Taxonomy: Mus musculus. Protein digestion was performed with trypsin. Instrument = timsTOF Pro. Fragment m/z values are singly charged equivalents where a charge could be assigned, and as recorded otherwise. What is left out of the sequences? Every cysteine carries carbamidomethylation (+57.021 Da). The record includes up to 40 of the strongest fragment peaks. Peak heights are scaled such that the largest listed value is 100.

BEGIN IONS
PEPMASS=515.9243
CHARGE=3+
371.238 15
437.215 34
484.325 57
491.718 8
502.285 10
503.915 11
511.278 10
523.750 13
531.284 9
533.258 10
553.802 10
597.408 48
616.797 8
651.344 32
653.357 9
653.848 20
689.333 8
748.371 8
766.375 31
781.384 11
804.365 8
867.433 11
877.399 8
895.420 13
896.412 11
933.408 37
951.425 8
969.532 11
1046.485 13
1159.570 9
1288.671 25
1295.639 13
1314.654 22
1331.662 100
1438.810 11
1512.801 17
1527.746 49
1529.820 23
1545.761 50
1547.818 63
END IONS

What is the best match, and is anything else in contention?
{"DVVHIDSEK(+86.04)DFR": 0.90}

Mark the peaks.
  437.215 y3
  491.718 y7++
  616.797 y9++
  651.344 y4
  748.371 b7-H2O
  766.375 b7
  867.433 y6
  877.399 b8-H2O
  895.420 b8
  1314.654 y10-NH3
  1331.662 y10
  1545.761 precursor

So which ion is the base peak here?
The m/z 1331.662 peak is y10, meaning the last 10 residues (VHIDSEKDFR), charge 1+.